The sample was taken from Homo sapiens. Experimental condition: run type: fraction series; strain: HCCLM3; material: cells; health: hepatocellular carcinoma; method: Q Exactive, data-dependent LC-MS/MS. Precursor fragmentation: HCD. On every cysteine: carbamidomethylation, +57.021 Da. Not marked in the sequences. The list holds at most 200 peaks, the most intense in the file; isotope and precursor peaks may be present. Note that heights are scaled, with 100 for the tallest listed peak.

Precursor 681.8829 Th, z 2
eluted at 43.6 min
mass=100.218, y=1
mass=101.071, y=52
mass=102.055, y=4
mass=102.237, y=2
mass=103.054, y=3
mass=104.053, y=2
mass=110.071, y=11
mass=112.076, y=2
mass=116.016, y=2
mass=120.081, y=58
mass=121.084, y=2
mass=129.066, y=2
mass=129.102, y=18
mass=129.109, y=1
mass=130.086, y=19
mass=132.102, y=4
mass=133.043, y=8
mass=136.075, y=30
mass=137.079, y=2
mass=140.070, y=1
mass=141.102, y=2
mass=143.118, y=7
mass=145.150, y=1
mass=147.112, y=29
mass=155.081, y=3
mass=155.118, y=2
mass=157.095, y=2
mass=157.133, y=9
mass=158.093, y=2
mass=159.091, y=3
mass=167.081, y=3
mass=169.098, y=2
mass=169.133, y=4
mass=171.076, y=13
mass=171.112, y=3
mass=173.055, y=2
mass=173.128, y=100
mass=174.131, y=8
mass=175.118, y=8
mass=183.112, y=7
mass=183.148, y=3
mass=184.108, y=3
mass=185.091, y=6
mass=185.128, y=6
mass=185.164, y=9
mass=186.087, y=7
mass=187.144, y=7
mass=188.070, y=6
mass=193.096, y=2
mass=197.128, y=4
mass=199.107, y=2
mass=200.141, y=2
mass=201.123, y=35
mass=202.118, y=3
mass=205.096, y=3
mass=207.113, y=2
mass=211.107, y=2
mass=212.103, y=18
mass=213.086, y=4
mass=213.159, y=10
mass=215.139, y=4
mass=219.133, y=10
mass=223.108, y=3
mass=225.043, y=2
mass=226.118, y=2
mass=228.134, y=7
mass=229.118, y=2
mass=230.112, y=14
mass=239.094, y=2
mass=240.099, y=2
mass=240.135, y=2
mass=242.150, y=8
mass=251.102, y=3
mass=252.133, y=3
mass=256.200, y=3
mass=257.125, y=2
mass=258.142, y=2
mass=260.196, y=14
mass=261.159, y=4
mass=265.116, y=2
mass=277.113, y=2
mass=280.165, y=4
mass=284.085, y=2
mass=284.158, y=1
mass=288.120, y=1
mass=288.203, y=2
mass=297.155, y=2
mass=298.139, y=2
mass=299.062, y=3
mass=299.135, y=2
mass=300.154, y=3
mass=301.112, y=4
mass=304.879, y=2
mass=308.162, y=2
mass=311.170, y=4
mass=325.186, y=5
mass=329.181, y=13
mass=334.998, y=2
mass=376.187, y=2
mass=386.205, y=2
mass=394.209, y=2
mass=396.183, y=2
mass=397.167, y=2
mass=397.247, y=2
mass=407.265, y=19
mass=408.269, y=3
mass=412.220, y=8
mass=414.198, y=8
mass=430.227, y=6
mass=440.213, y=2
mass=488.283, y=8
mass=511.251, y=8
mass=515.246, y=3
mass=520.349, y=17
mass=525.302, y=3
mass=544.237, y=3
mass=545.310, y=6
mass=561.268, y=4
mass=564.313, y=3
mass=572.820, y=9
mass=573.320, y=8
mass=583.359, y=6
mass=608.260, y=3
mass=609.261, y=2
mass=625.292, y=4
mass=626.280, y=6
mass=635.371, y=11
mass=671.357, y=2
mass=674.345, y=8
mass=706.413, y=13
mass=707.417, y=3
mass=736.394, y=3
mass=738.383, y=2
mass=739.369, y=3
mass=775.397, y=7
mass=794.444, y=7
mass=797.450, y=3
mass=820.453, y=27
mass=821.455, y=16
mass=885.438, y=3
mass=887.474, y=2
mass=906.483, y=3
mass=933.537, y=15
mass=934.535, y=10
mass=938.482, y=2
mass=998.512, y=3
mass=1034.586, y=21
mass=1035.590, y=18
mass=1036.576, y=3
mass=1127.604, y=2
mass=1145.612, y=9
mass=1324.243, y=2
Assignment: SLQTLNADIFLK (confidence 0.99)
Mods: none; Elemental formula: C62H103N15O19; Monoisotopic mass: 1361.7555 Da; Precursor error: -3.1 ppm; Share of listed intensity explained: 64%; Source protein: Transmembrane protein 131 (TMEM131, Q92545); Protein's organism: Homo sapiens
Explained peaks: 173.128 a2, 120.081 imm(F), 101.071 imm(Q), 201.123 b2, 147.112 y1, 820.453 y7, 1034.586 y9, 407.265 y3, 130.086 y1-NH3, 212.103 QT-H2O internal, 129.102 y1-H2O, 1035.590 y9 isotope, 520.349 y4, 821.455 y7 isotope, 933.537 y8, 260.196 y2, 230.112 QT internal, 329.181 b3, 706.413 y6, 635.371 y5, 934.535 y8 isotope, 572.820 y10-H2O 2+, 1145.612 y10-NH3, 174.131 a2 isotope, 414.198 LNAD internal, 412.220 b4-H2O, 573.320 y10-H2O 2+ isotope, 242.150 LQ internal, 186.087 NA internal, 187.144 TL-CO internal, 228.134 LN internal, 183.112 b2-H2O, 430.227 b4, 197.128 TL-H2O internal, 301.112 NAD internal, 311.170 b3-H2O, 215.139 TL internal, 261.159 IF internal, 408.269 y3 isotope, 300.154 ADI internal, 707.417 y6 isotope, 525.302 b5-H2O, 202.118 QT-CO internal, 376.187 DIF internal, 158.093 NA-CO internal, 121.084 imm(F) isotope, 229.118 DI internal, 200.141 LN-CO internal, 938.482 b9-H2O